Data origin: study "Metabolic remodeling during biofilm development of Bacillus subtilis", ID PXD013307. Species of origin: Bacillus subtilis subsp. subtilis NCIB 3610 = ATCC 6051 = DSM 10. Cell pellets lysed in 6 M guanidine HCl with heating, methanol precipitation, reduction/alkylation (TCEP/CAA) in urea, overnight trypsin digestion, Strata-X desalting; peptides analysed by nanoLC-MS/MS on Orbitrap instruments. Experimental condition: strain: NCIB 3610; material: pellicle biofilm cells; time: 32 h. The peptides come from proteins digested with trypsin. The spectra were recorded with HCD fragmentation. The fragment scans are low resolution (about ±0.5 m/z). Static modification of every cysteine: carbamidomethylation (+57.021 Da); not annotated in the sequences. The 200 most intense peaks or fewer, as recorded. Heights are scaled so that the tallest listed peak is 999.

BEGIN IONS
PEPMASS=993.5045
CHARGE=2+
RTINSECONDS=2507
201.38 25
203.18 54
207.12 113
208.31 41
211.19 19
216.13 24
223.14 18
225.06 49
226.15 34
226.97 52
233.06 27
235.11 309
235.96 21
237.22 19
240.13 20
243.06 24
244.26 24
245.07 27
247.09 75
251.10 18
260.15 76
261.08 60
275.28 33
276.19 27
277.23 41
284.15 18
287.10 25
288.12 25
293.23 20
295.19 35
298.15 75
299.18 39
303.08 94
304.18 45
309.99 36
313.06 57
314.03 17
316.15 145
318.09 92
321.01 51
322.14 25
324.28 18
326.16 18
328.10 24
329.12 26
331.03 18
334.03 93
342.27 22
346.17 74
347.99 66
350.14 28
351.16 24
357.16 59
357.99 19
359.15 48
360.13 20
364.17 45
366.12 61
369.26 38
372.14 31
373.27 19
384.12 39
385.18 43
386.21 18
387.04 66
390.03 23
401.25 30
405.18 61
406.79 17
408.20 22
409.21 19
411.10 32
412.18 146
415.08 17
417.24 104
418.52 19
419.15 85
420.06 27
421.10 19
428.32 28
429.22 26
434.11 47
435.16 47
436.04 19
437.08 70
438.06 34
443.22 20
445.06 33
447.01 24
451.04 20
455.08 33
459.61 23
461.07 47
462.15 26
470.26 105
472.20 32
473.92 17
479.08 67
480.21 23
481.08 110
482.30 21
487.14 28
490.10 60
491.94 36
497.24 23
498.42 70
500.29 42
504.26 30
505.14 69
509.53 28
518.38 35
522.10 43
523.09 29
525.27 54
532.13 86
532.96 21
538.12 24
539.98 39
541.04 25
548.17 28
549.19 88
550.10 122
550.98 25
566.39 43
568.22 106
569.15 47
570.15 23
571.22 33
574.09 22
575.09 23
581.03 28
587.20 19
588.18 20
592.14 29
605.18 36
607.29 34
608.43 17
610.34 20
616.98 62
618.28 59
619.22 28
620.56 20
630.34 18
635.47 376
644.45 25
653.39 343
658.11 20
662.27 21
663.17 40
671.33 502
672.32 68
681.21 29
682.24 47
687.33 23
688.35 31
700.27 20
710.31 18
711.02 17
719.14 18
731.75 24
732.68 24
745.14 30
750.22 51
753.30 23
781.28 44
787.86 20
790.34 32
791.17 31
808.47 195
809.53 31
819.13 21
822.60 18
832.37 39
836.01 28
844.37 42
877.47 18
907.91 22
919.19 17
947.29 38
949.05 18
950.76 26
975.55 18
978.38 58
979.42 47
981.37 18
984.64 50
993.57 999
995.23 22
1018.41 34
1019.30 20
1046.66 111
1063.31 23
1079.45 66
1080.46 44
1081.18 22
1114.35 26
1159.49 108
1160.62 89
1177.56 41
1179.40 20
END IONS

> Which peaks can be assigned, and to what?
y2: 260.15
y3: 359.15
y6: 671.33
y7: 808.47
y10: 1079.45
b2: 235.11
b3: 366.12
b4: 481.08
b5: 568.22
b6: 681.21
y3-NH3: 342.27
y4-NH3: 470.26
b5-H2O: 550.10
a2: 207.12
y12++ or y6-H2O: 653.39
prec-H2O++: 984.64
b5-H2O isotope: 550.98
b5 isotope: 569.15
y6 isotope: 672.32
y7 isotope: 809.53
y10 isotope: 1080.46

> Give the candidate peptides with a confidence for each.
{"YAMDSLPETGIHPSQVLK": "99%"}

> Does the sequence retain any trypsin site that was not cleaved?
None were missed.

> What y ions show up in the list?
y2, y3, y6, y7 and y10.